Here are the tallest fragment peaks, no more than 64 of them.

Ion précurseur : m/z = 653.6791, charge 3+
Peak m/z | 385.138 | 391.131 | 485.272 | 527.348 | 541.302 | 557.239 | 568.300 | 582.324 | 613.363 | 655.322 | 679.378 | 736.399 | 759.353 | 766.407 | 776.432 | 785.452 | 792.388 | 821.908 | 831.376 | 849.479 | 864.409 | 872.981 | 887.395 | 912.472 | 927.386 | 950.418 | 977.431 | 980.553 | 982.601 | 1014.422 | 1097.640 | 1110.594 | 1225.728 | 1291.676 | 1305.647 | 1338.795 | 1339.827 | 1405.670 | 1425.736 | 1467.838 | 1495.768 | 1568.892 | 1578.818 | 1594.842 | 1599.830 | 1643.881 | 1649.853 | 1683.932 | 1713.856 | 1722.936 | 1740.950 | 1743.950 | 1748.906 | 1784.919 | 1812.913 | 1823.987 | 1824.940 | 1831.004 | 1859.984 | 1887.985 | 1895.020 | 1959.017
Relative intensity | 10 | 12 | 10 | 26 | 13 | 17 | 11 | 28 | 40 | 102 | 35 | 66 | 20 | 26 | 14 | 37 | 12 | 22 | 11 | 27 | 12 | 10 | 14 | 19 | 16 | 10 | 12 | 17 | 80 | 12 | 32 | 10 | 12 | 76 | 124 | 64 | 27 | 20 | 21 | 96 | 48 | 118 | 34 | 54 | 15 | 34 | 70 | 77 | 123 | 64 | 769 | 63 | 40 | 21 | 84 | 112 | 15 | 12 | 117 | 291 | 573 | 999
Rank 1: AM(+15.99)GDTEIKDGERLPLAVK
Conf.: 99%
Modified residues: oxidation on M2
Chemical formula: C83H143N23O29S
Mass error: +0.6 ppm
Share of listed intensity explained: 65%
Backbone bonds with an ion: 13 of 17
From protein: Coatomer subunit beta' (Copb2, O55029)
Protein's organism: Mus musculus
Precursor neutral mass: 1958.015 Da
Order taken from the database: G10-L13, P14-L15
Peaks accounted for:
b4	391.131
y5	527.348
y11(2+)	613.363
y14-17(2+)	776.432
b15(2+)	821.908
b9	977.431
y9	982.601
y10	1097.640
y11	1225.728
y12	1338.795
y13	1467.838
y14	1568.892
b15-64	1578.818
b16-64	1649.853
y15	1683.932
b16	1713.856
y16-18	1722.936
y16	1740.950
b17-64	1748.906
a17	1784.919
b17	1812.913
y17-64	1823.987
y17	1887.985
precursor	1959.017

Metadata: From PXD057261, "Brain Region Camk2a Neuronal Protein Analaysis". The sample comes from Mus musculus. Conditions of this sample: extract: BONCAT-labelled protein enrichment (DBCO beads). Digested with trypsin. The instrument in this experiment was timsTOF Pro.